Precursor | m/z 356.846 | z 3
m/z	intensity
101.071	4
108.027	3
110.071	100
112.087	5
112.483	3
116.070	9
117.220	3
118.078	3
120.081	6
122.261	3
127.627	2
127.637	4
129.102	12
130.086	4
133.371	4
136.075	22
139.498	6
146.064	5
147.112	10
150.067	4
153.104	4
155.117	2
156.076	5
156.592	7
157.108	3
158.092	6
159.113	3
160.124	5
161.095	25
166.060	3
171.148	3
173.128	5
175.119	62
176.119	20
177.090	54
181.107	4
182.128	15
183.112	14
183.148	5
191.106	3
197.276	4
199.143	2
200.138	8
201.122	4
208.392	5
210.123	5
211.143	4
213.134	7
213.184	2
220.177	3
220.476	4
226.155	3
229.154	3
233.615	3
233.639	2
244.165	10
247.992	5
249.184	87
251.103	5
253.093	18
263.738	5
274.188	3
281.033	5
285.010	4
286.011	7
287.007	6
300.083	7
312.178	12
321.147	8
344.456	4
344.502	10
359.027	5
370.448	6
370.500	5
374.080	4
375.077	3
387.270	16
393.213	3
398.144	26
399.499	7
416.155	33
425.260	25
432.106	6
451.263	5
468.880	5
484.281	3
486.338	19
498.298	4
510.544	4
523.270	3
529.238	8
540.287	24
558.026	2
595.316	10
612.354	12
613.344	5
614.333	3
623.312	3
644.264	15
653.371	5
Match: HDYLDLHR (prob. 99%)
Calculated monoisotopic mass: 1067.5148 Da; Matched intensity: 38%; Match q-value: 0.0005; Protein: Glycerol-3-phosphate acyltransferase (plsB, P58130); Precursor neutral mass: 1067.516 Da
Identified fragments: 110.071: immonium H; 112.087: immonium R-NH3; 136.075: immonium Y; 156.592: y2++; 157.108: y1-H2O; 158.092: y1-NH3; 175.119: y1; 213.134: y3++; 253.093: b2; 312.178: y2; 398.144: b3-H2O; 416.155: b3; 425.260: y3; 529.238: b4; 540.287: y4; 644.264: b5; 653.371: y5

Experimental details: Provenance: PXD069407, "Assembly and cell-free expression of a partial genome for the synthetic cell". Conditions of this sample: material: cell-free expression reaction (PURE system); time: 16 h at 37 °C; extract: tryptic digest. The protein sample was treated with trypsin for digestion. Tandem mass spectra were obtained on Q Exactive.